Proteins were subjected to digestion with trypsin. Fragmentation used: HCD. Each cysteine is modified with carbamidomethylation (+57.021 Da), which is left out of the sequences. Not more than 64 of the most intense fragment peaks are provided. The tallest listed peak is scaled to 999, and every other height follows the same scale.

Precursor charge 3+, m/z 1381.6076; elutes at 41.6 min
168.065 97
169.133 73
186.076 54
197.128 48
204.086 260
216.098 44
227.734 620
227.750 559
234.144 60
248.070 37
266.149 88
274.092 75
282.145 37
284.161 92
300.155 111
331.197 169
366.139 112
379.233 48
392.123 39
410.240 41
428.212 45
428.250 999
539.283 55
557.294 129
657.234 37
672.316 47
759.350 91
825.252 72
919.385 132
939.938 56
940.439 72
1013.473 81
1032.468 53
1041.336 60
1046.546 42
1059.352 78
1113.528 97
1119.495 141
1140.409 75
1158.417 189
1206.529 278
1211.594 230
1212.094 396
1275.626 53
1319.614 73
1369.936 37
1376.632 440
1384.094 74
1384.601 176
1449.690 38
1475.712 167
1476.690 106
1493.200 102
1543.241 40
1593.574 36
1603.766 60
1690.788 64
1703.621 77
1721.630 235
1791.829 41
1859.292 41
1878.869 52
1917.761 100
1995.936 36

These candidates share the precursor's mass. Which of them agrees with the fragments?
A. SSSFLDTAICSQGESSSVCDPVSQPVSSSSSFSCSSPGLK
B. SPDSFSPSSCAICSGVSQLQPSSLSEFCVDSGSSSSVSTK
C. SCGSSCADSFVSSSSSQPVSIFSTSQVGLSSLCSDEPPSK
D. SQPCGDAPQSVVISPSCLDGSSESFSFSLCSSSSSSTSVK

(C)
Matched b and y ions stand at 0 for A, 1 for B, 32 for C and 1 for D.

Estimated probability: 99%
Assignments: y(4) at 428.250; y(13) at 1376.632; y(23) 2+ M+1 at 1212.094; y(11) at 1206.529; b(17) at 1721.630; y(23) 2+ at 1211.594; b(11) at 1158.417; y(3) at 331.197; y(14) at 1475.712; y(10) at 1119.495; y(8) at 919.385; y(5) at 557.294; y(29) 2+ at 1493.200; b(19) at 1917.761; y(21) 2+ at 1113.528; internal PVS at 284.161; y(7) at 759.350; internal PVS-H2O at 266.149; y(19) 2+ at 1013.473; b(10) at 1059.352; b(17)-H2O at 1703.621; b(11)-H2O at 1140.409; y(12) at 1319.614; internal PV-CO at 169.133; y(18) 2+ M+1 at 940.439; b(8) at 825.252; y(16) at 1690.788; y(2) at 234.144; y(15) at 1603.766; b(10)-H2O at 1041.336; y(18) 2+ at 939.938; y(5)-H2O at 539.283; y(9) at 1032.468; y(24) 2+ at 1275.626; y(18) at 1878.869; internal PV at 197.128; y(6) at 672.316; internal SQ at 216.098; y(4)-H2O at 410.240; y(17) at 1791.829; b(4) at 392.123; y(28) 2+ at 1449.690; internal PPS at 282.145; b(2) at 248.070; b(16) at 1593.574